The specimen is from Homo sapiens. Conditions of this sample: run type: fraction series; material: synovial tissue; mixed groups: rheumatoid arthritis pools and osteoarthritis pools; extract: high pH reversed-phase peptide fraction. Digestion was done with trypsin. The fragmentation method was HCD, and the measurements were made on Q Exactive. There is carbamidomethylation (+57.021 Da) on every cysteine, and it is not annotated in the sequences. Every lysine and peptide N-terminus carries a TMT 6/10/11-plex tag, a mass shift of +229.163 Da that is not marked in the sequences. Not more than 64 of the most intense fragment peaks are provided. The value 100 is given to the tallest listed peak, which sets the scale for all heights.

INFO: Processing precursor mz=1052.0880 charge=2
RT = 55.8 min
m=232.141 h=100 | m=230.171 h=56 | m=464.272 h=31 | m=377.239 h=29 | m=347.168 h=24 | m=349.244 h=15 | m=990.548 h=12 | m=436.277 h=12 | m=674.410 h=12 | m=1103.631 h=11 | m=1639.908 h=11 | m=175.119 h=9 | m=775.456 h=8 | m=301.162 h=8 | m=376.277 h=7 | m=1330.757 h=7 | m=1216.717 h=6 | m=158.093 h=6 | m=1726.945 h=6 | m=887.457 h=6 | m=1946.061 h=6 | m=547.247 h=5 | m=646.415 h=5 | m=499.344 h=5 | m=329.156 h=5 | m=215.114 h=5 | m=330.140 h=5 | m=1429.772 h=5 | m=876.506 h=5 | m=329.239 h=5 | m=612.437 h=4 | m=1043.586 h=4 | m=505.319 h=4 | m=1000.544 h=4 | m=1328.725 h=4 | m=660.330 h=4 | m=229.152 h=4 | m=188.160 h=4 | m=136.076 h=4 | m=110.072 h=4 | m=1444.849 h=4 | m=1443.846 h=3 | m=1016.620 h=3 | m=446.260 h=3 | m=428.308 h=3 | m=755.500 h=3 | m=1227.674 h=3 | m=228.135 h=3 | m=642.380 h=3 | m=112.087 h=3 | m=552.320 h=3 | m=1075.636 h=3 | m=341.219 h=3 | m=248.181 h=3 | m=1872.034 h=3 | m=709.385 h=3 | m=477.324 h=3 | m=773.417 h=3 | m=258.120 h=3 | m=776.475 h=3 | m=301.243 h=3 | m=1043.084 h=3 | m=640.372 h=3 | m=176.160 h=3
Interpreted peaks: 112.087 (R-NH3 immonium), 158.093 (y1-NH3), 175.119 (y1), 215.114 (y2-NH3), 228.135 (internal NL), 230.171 (whole tag), 232.141 (y2), 329.156 (y3-H2O), 330.140 (y3-NH3), 341.219 (internal NLI), 347.168 (y3), 349.244 (a1), 377.239 (b1), 436.277 (a2), 446.260 (b2-H2O), 464.272 (b2), 547.247 (y5), 640.372 (internal PLTTNL), 646.415 (a4), 660.330 (y6), 674.410 (b4), 773.417 (y7), 775.456 (b5), 876.506 (b6), 887.457 (y8), 990.548 (b7), 1000.544 (y9), 1043.084 (parent-H2O++), 1043.586 (parent-H2O++ isotope), 1075.636 (a8), 1103.631 (b8), 1216.717 (b9), 1227.674 (y11), 1328.725 (y12), 1330.757 (b10), 1429.772 (y13), 1443.846 (b11), 1444.849 (b11 isotope), 1639.908 (y15), 1726.945 (y16), 1872.034 (b15)
Matches:
- FSPLTTNLINLLAEN[Deamidated]GR (prob. 99%)
Modified residues: deamidation on N15; Formula: C91[13C]4H156N23[15N]O29; Calculated monoisotopic mass: 2102.1575 Da; Precursor error: +1.9 ppm; Bond coverage: 14 of 16; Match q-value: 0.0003